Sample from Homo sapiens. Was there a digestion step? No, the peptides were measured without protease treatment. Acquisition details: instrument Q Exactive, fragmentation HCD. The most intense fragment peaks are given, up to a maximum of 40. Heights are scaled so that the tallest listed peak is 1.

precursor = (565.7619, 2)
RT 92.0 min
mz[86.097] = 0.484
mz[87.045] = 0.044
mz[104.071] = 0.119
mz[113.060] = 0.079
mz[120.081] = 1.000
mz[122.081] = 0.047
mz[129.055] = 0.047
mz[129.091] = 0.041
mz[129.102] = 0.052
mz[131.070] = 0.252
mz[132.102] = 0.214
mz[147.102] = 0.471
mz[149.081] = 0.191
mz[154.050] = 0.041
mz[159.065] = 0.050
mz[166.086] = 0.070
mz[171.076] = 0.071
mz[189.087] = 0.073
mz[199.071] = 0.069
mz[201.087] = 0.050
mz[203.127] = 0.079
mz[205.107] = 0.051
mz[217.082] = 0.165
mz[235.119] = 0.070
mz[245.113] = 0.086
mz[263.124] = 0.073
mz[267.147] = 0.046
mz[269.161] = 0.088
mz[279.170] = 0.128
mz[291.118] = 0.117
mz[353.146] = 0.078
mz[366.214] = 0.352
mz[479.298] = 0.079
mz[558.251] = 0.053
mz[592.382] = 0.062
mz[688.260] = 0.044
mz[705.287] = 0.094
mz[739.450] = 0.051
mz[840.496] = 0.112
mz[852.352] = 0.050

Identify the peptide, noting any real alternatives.
SEVNQM[Oxidation]FFL 99%

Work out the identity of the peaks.
immonium F = 120.081, immonium L/I = 86.097, y1 = 132.102, b2 = 217.082, y2 = 279.170, b6 = 705.287, a2 = 189.087, b2-H2O = 199.071, b5 = 558.251, b7 = 852.352, b6-NH3 = 688.260

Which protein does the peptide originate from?
Phosphatidylinositol N-acetylglucosaminyltransferase subunit P (PIGP, P57054), residues 141 to 149.

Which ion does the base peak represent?
The ion observed at m/z 120.081 is immonium F. It represents the immonium ion of phenylalanine.

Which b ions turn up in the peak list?
b2, b5, b6 and b7.

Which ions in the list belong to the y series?
y1 and y2.